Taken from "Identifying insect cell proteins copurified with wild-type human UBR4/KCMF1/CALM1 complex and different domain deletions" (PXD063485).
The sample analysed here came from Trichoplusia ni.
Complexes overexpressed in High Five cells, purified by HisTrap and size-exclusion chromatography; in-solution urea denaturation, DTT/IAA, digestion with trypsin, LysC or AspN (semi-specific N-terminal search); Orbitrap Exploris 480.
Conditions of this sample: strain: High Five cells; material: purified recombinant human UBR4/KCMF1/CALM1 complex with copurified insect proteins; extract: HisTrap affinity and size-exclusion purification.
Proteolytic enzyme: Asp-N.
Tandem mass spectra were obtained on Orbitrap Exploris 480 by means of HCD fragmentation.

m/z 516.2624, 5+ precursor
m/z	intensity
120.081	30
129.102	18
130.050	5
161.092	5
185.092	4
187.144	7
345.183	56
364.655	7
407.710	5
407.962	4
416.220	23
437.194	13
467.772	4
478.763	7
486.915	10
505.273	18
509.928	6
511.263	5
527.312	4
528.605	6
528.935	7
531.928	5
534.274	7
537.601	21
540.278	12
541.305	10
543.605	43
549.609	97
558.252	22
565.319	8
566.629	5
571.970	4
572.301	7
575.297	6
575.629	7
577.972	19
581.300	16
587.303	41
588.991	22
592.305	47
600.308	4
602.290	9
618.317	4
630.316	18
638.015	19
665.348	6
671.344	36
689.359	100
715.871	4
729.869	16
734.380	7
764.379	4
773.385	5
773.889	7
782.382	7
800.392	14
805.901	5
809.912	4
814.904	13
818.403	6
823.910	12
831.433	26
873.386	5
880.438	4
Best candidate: DRRNESDKKSIESTIEPSSRTAA (90%)
Modifications: none
Chemical formula: C103H177N35O42
From protein: Protein PRRC2C-like (LOC113493000, A0A7E5VE28)
Taxon: Trichoplusia ni
Observed mass: 2576.276 Da
Fragment assignments: 161.092 is y2 | 185.092 is int(PS) | 345.183 is y7²⁺ | 437.194 is b7²⁺ | 486.915 is b12³⁺ | 505.273 is y5 | 549.609 is b14³⁺ | 587.303 is b15³⁺ | 592.305 is y6 | 600.308 is int(PSSRTA) | 630.316 is b16³⁺ | 665.348 is b11²⁺ | 671.344 is y7-H2O | 689.359 is y7 | 729.869 is b12²⁺ | 764.379 is b13-H2O²⁺ | 773.385 is b13²⁺ | 773.889 is b13²⁺ 13C | 800.392 is y8-H2O | 814.904 is b14-H2O²⁺ | 818.403 is y8 | 823.910 is b14²⁺ | 873.386 is b7